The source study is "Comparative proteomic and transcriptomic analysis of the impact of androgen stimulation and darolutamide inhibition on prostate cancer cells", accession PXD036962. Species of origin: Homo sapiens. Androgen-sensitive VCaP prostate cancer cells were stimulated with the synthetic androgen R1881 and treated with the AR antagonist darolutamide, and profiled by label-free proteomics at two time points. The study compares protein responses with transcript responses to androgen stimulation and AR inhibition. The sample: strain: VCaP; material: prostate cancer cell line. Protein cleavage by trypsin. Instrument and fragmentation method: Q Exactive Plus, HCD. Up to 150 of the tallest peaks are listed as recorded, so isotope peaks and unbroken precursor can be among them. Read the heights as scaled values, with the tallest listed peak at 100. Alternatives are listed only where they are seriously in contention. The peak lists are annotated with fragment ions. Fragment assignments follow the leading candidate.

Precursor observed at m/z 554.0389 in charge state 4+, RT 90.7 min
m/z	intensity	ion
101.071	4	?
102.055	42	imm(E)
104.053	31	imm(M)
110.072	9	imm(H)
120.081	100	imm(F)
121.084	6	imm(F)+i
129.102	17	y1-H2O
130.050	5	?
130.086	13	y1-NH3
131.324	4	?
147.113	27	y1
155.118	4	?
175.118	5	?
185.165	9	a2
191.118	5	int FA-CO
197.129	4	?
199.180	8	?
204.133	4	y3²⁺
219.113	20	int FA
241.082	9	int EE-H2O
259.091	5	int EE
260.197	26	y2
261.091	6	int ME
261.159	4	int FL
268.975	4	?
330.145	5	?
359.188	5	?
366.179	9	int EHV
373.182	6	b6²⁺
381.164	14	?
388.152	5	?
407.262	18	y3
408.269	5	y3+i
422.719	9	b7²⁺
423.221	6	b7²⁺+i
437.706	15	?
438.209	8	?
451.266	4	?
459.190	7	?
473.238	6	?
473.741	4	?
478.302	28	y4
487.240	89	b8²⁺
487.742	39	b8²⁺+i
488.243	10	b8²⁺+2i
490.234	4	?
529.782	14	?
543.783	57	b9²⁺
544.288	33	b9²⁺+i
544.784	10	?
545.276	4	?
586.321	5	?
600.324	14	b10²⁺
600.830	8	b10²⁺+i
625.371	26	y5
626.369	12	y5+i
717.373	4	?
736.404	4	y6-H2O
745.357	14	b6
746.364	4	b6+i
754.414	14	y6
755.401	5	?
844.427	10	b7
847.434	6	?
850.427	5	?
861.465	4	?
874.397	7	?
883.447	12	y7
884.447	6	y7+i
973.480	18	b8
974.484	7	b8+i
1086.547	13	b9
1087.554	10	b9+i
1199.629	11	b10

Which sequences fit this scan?
VLHEEHVELLMEEFAFLK - 99%

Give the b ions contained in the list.
b6, b7, b8, b9 and b10.

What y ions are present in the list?
y1, y2, y3, y4, y5, y6 and y7.

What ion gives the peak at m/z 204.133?
For m/z 204.133, the assignment is y3²⁺: the last 3 residues (FLK), charge 2+.